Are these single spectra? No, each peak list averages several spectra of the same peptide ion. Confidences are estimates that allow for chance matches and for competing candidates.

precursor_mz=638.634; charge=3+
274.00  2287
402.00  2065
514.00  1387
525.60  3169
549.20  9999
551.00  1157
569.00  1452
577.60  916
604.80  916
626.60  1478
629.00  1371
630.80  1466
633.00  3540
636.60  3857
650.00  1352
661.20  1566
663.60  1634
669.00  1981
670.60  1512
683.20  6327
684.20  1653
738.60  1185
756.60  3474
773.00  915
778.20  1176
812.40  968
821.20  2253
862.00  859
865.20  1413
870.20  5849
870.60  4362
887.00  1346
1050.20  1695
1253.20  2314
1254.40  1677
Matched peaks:
- y2, 274.00
- y3, 402.00
- y4, 549.20
- b7, 773.00
- b8, 887.00
- b9, 1050.20
- b9 2+, 525.60
- b10 2+, 569.00
- b12 2+, 683.20
- b13 2+, 756.60
- b14 2+, 821.20
- b15 2+, 870.20
- y8 2+ or b5-NH3, 514.00
- b11 2+ or y10-H2O 2+, 626.60
Hits: {"TANEDIENYSDIFQVR": 0.90}
Share of listed intensity explained: 54%
Order not shown by the fragments: T1-E7, D11-I12

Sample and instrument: The sample analysed here came from Danio rerio. The fragments were produced by CID. Fragment m/z values are accurate only to about 0.5.